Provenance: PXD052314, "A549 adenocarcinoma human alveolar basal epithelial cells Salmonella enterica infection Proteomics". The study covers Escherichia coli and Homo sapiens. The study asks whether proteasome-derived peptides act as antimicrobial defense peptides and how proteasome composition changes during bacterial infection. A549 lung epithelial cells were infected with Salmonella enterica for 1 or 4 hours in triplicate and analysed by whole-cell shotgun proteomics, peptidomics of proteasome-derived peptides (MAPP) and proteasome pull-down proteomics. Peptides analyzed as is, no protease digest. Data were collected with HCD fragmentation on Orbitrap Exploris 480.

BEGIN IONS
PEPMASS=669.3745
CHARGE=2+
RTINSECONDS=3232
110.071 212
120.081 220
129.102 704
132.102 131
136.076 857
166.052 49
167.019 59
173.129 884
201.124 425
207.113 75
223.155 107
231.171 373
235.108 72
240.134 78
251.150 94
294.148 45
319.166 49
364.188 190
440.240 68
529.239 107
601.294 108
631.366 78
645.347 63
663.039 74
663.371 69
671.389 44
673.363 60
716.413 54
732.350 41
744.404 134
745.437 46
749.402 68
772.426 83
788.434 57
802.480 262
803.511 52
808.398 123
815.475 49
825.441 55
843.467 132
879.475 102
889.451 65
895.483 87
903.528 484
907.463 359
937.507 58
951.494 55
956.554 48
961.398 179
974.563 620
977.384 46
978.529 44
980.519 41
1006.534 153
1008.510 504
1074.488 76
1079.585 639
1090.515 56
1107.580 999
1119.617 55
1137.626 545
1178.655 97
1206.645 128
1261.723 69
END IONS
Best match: SLYATGRTTGVVL (confidence 0.99)
Formula: C59H100N16O19
Calculated monoisotopic mass: 1336.7351 Da
Share of listed intensity explained: 63%
Interpreted peaks:
132.102 → y1
231.171 → y2
802.480 → y8
903.528 → y9
974.563 → y10
1137.626 → y11
201.124 → b2
364.188 → b3
749.402 → b7
951.494 → b9
1008.510 → b10
1107.580 → b11
1206.645 → b12
956.554 → y10-H2O
1119.617 → y11-H2O
173.129 → a2
980.519 → a10
1079.585 → a11
1178.655 → a12
207.113 → int YA-CO
235.108 → int YA
136.076 → immonium Y